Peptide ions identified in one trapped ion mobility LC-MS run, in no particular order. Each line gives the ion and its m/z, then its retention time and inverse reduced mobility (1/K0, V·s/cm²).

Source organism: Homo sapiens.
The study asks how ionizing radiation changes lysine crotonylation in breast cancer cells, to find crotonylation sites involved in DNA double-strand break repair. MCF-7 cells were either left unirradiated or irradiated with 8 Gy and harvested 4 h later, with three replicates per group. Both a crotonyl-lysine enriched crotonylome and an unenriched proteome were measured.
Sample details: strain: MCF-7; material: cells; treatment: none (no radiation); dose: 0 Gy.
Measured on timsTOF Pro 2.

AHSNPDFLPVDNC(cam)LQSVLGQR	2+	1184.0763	63.5	1.278
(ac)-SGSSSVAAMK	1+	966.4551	11.2	1.120
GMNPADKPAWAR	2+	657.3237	12.6	0.984
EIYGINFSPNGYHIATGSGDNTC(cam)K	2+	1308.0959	49.3	1.301
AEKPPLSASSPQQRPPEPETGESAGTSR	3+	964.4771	13.3	1.019
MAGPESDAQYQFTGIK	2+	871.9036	36.9	1.099
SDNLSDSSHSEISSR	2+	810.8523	6.6	1.053
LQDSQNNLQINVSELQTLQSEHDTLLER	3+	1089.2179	64.4	1.104
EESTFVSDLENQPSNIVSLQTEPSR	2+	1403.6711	64.6	1.350
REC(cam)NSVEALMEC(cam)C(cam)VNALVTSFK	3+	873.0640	82.0	0.986
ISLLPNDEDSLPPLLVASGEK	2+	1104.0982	78.6	1.270
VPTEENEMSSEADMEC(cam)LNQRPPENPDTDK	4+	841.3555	33.1	1.010
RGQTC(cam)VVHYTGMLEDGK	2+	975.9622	18.3	1.171
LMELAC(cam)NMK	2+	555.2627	25.5	0.903
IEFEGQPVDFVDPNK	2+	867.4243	54.0	1.093
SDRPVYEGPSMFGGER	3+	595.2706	29.0	0.817
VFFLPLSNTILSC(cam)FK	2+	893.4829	86.3	1.155
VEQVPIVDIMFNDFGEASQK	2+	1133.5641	83.2	1.269
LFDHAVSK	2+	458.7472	7.5	0.815
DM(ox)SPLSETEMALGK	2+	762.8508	46.1	1.045